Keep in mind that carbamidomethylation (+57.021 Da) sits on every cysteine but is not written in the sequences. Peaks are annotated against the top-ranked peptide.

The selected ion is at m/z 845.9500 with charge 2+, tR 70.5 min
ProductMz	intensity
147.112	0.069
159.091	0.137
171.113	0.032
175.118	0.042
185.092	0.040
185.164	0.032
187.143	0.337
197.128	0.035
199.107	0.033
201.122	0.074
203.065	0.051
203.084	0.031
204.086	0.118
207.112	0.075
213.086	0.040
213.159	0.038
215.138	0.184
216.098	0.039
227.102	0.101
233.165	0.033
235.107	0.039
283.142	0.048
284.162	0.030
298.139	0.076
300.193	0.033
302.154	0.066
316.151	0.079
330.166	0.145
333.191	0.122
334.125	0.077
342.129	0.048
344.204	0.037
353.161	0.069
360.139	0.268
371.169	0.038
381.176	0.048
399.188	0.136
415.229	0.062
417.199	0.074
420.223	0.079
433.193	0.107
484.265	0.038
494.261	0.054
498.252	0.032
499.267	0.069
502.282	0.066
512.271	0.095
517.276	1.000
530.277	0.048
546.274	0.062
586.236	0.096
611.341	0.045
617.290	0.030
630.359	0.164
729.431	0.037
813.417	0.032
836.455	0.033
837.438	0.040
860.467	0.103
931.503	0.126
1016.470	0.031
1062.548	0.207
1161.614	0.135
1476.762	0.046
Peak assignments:
147.112	y1 +K
333.191	y2 +W
420.223	y3 +S
517.276	y4 +P
630.359	y5 +I
729.431	y6 +V
860.467	y7 +M
931.503	y8 +A
1062.548	y9 +M
1161.614	y10 +V
1476.762	y13 +DSL
215.138	b2 +TL
330.166	b3 +D
417.199	b4 +S
530.277	b5 +L
499.267	y4-H2O
197.128	b2-H2O
399.188	b4-H2O
512.271	b5-H2O
611.341	b6-H2O
813.417	b8-H2O
187.143	a2
502.282	a5
837.438	prec-NH3²⁺
185.092	internal-PS
185.164	internal-LV-CO
201.122	internal-SL
203.065	internal-DS
203.084	internal-MA
213.159	internal-LV
298.139	internal-LDS-H2O
300.193	internal-SLV
302.154	internal-VMA
316.151	internal-LDS
334.125	internal-MAM
353.161	internal-PSW-H2O
371.169	internal-PSW
433.193	internal-VMAM
159.091	W immonium
Leading candidate: TLDSLVMAMVIPSWK
Reliability: 0.99
Modified residues: none; Formula: C77H127N17O21S2; Mass error: +1.2 ppm; Share of listed intensity explained: 75%; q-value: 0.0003

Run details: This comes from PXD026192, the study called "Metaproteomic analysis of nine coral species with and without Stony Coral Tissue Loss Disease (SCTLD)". Experimental condition: organism: Dichocoenia stokesii; material: coral nubbin (tissue with skeleton). The protease here was trypsin. The experiment used Orbitrap Fusion Lumos as its mass spectrometer.